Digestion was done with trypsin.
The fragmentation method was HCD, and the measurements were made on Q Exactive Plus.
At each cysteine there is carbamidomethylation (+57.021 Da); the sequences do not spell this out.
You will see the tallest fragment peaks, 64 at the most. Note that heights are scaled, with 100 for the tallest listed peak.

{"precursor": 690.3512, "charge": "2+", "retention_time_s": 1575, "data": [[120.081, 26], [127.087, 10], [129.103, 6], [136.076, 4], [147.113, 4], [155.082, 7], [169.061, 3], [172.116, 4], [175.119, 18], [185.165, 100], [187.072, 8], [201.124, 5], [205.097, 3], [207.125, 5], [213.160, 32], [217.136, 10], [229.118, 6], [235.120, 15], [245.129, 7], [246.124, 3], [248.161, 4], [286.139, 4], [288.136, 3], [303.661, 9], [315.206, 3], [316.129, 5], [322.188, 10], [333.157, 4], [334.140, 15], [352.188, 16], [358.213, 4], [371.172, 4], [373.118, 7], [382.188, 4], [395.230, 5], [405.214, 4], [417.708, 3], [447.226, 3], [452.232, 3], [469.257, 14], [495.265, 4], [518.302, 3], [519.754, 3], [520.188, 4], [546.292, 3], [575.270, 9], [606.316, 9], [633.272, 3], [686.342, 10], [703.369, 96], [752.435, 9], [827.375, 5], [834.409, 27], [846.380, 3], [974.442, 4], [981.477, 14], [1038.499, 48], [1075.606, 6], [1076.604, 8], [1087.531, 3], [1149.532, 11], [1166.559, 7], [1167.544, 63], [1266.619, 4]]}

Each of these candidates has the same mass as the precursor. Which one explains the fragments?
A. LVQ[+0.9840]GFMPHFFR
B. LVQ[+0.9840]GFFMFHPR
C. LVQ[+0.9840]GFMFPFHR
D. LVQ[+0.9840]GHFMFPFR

LVQ[+0.9840]GFMPHFFR (A). Count of matched b and y ions: 15 for A, 10 for B, 12 for C and 8 for D.

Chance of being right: 99%
Assignments:
imm F	120.081
y1	175.119
a2	185.165
internal Q[+0.9840]G	187.072
internal VQ[+0.9840]-CO	201.124
internal GF	205.097
internal PH-CO	207.125
b2	213.160
internal VQ[+0.9840]	229.118
internal PH	235.120
internal VQ[+0.9840]G	286.139
y2	322.188
internal Q[+0.9840]GF	334.140
y5(2+)	352.188
internal PHF	382.188
y6(2+)	417.708
y3-NH3	452.232
y3	469.257
a5	518.302
y8(2+)	519.754
b5	546.292
y4	606.316
y5-NH3	686.342
y5	703.369
y6	834.409
y7	981.477
y8	1038.499
y9	1167.544
y10	1266.619